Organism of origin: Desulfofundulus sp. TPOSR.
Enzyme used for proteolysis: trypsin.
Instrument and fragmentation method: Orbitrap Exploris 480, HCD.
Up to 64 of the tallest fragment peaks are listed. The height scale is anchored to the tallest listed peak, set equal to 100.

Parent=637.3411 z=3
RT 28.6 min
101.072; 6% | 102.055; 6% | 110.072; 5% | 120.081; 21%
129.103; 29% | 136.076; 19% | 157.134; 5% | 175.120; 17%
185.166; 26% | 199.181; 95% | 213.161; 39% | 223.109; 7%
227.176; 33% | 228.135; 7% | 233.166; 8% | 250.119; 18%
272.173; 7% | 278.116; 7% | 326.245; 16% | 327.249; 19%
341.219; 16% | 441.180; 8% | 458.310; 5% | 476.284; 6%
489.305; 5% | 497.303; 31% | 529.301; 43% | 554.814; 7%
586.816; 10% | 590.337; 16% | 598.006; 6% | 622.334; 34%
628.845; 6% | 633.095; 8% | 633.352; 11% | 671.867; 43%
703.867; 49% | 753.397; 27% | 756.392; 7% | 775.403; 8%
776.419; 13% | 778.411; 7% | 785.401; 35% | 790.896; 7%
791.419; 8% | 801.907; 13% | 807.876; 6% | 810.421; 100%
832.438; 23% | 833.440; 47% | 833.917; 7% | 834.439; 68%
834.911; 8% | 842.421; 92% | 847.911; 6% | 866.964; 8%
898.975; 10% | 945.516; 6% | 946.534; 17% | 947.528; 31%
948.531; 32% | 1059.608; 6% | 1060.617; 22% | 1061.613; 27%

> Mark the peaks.
y1 +R 175.120 | y2 +P 272.173 | y9^2 529.301 | y10^2 +D 586.816 | y11^2 +A 622.334 | y12^2 +Y 703.867 | y13^2 +Y 785.401 | y14^2 +N 842.421 | b2 +LI 227.176 | b3 +N 341.219 | y9-64^2 497.303 | y10-64^2 554.814 | y11-64^2 590.337 | y12-64^2 671.867 | y13-64^2 753.397 | y14-64^2 810.421 | a2 199.181 | int(NYY) 441.180 | imm(Q) 101.072 | imm(Y) 136.076

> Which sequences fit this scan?
LINYYADQGLM[Oxidation]LARPR
Estimated probability: 0.99

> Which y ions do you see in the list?
y1, y2, y9, y10, y11, y12, y13 and y14.